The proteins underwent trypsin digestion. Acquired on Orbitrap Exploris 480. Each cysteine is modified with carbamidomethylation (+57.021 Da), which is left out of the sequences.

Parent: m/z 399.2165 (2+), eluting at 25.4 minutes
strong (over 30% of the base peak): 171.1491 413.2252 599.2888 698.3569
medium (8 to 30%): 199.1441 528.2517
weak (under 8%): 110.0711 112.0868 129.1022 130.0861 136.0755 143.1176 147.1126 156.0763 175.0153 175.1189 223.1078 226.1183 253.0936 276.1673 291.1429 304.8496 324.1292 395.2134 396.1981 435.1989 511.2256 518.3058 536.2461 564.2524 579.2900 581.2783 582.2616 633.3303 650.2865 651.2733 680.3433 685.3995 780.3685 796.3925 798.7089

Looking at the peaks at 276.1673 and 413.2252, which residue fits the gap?
The residue matching the gap of 137.0579 is histidine (H), residue mass 137.0589.

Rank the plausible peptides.
VVADHTR (confident, 99%)

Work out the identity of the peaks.
110.0711 -> Imm-H; 112.0868 -> Imm-R-NH3; 171.1491 -> a2; 175.1189 -> y1; 199.1441 -> b2; 253.0936 -> int DH; 276.1673 -> y2; 291.1429 -> y5-H2O++; 324.1292 -> int ADH; 395.2134 -> y3-H2O; 396.1981 -> y3-NH3; 413.2252 -> y3; 511.2256 -> y4-NH3; 528.2517 -> y4; 581.2783 -> y5-H2O; 582.2616 -> y5-NH3; 599.2888 -> y5; 680.3433 -> y6-H2O; 698.3569 -> y6